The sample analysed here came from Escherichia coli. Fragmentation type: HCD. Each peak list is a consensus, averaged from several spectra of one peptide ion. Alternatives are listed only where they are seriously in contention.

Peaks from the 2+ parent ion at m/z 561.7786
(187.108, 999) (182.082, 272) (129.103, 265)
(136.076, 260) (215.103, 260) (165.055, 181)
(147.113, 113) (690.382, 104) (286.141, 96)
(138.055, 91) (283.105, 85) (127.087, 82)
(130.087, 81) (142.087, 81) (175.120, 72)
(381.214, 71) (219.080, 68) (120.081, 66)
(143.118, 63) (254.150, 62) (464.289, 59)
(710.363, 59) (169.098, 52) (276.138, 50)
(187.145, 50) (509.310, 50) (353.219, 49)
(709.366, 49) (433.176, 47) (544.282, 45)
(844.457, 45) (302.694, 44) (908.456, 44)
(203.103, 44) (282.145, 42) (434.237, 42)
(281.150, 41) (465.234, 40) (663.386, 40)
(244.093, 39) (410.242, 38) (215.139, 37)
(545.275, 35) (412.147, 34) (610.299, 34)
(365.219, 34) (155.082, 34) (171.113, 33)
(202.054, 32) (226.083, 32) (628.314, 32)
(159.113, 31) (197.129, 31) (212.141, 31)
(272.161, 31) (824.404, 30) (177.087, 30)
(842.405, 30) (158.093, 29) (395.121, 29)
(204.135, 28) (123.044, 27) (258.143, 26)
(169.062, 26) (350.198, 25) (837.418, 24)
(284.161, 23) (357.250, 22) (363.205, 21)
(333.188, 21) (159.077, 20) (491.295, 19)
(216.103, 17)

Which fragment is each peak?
[(182.082, "y1"), (281.150, "y2"), (465.234, "y4"), (690.382, "y6"), (837.418, "y7"), (908.456, "y8"), (215.103, "b2"), (286.141, "b3"), (433.176, "b4"), (842.405, "b8"), (544.282, "y5-H2O"), (844.457, "y8-CH4SO"), (824.404, "b8-H2O"), (187.108, "a2"), (258.143, "a3"), (143.118, "internal-VA-CO"), (171.113, "internal-VA"), (219.080, "internal-AM[Oxidation]"), (276.138, "internal-M[Oxidation]K"), (282.145, "internal-PPS"), (284.161, "internal-PSV"), (381.214, "internal-PPSV"), (410.242, "internal-KPPS"), (136.076, "imm(Y)"), (216.103, "b2 13C")]

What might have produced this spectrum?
{"DVAM[Oxidation]KPPSVY": "99%"}

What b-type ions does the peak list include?
b2, b3, b4 and b8.